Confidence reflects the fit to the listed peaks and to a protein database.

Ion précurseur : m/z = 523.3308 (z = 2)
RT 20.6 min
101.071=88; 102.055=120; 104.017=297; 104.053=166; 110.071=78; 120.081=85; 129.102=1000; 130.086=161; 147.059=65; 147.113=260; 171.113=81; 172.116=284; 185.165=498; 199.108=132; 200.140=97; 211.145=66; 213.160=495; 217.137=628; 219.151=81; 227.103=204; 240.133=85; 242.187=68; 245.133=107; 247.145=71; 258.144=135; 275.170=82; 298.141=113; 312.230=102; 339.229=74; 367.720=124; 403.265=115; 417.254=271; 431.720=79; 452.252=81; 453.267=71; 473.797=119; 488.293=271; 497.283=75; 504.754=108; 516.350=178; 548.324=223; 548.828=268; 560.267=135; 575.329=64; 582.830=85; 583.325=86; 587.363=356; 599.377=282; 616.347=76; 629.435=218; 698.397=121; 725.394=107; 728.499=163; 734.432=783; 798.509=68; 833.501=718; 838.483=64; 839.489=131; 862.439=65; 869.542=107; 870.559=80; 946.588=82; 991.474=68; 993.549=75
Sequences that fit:
* VLVFVANKR: 99%
Mods: none
Explained intensity: 34%
Cleavages seen: 6 of 8
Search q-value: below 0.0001
Source protein: DEAD/DEAH box helicase domain protein (Celly_2813, F0RBI0)
Protein positions: 246-254
Taxon: Cellulophaga lytica
Labelled peaks: 734.432 is y6, 833.501 is y7, 185.165 is a2, 213.160 is b2, 587.363 is y5, 417.254 is y3, 488.293 is y4, 367.720 is y6++, 473.797 is y8++, 312.230 is b3, 120.081 is immonium F, 946.588 is y8
Probable co-eluting peptide: MLPPKEPPTDEQVILKQK, charge 4, m/z 523.54; its peaks: 147.113 is y1, 245.133 is b2, 275.170 is y2, 403.265 is y3, 516.350 is y4, 629.435 is y5, 728.499 is y6

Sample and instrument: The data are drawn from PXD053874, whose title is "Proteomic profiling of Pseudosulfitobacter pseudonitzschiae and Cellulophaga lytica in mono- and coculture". Species listed for the study: Cellulophaga lytica and Pseudosulfitobacter pseudonitzschiae. Experimental condition: material: cells from agar colonies; medium: RMAR agar (1.2% agar). The digesting enzyme was trypsin. Spectra were recorded on Orbitrap Exploris 480 using HCD fragmentation.